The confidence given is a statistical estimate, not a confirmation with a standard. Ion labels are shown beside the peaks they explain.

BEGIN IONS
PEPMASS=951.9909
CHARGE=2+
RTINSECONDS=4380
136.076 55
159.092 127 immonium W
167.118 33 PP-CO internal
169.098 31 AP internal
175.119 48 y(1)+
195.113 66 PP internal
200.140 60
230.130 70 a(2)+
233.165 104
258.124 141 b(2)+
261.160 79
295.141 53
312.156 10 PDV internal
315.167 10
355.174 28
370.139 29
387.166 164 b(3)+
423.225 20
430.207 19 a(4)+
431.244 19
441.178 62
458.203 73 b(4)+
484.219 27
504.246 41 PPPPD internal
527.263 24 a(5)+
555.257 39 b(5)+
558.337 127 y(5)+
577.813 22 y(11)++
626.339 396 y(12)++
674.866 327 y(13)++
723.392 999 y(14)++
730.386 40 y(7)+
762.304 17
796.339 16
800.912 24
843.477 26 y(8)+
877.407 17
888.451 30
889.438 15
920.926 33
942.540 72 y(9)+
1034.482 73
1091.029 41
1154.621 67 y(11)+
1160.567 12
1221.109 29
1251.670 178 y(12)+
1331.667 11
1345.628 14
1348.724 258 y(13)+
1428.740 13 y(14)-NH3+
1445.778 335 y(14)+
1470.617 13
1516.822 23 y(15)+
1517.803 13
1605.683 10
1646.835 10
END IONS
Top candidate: WAEAPPPPDVLGDAALQR, 99%
Modified residues: none; Theoretical neutral mass: 1901.9636 Da; Cleavages seen: 11 of 17; Neutral mass: 1901.967 Da; Order taken from the database: W1-A2, P8-D9, G12-D13, A14-Q17

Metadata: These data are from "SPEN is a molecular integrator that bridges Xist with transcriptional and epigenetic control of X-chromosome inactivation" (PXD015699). Taxonomy: Mus musculus. The sample: material: nuclear extract; extract: GFP-trap immunoprecipitate. The peptides come from proteins digested with trypsin. Fragment spectra were generated by HCD and measured on Q Exactive HF-X.